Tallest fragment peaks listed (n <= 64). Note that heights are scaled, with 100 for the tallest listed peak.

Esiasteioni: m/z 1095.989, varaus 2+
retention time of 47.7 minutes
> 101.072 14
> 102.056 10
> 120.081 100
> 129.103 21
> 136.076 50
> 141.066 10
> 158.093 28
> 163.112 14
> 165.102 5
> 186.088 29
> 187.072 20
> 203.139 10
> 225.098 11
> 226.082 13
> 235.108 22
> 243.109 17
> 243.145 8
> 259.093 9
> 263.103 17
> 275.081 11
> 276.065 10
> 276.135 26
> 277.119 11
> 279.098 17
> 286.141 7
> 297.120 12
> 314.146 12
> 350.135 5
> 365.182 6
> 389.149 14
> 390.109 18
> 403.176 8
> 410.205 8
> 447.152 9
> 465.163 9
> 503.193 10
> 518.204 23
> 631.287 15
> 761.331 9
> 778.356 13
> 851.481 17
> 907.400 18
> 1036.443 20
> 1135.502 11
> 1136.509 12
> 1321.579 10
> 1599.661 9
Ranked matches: {"KNC(cam)DLFEEVGEYDFQNAL": "very strong, 99%"}
Modifications: carbamidomethylation on C3; Theoretical neutral mass: 2189.9575 Da; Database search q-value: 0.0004; Species: Equus caballus; Neutral mass: 2189.963 Da; Specificity: one end was not made by the enzyme; Residues whose order the peaks leave open: K1-N2, G10-E11, Y12-D13, F14-N16, A17-L18
Identified fragments: 101.072: immonium Q | 102.056: immonium E | 120.081: immonium F | 136.076: immonium Y | 203.139: y2 | 243.145: b2 | 286.141: EVG internal | 314.146: QNA internal | 350.135: GEY internal | 389.149: C(cam)DL internal | 390.109: NC(cam)D internal | 403.176: b3 | 465.163: GEYD internal | 503.193: NC(cam)DL internal | 518.204: b4 | 631.287: b5 | 761.331: b6-NH3 | 778.356: b6 | 907.400: b7 | 1036.443: b8 | 1135.502: b9 | 1136.509: b9 iso1 | 1321.579: b11 | 1599.661: b13

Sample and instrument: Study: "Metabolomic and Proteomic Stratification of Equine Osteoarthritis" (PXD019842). The sample under study is from Equus caballus. Digested with trypsin. Acquisition instrument: Q Exactive.